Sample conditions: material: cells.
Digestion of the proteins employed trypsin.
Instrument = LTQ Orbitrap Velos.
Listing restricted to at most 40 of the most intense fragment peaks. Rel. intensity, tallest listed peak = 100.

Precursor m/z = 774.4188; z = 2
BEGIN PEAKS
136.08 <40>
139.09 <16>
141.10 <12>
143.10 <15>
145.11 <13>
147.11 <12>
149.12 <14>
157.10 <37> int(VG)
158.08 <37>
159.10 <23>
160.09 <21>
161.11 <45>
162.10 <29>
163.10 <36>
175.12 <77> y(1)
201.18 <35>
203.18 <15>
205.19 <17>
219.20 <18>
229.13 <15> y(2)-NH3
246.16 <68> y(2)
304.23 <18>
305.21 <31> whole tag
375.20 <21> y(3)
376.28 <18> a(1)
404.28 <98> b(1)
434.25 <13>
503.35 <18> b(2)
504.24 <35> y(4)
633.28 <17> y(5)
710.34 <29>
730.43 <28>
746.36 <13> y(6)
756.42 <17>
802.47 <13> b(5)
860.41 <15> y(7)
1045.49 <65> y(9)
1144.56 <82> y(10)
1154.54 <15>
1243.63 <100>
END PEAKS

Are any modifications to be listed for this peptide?
Yes, list an iTRAQ 8-plex tag on the N-terminus.

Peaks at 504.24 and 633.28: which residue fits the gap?
The interval measures 129.04 and matches glutamate (E), residue mass 129.04.

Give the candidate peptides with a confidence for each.
* [+304.2054]-VVGQNLEEEAR, 99%

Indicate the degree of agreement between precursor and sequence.
From the calculated m/z, 774.4202, an error of -1.8 ppm follows.

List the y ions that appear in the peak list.
y1, y2, y3, y4, y5, y6, y7, y9 and y10.

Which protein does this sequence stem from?
PH domain-containing protein (PTTT1_LOCUS25338, A0A8J9X2X6), residues 706 to 716.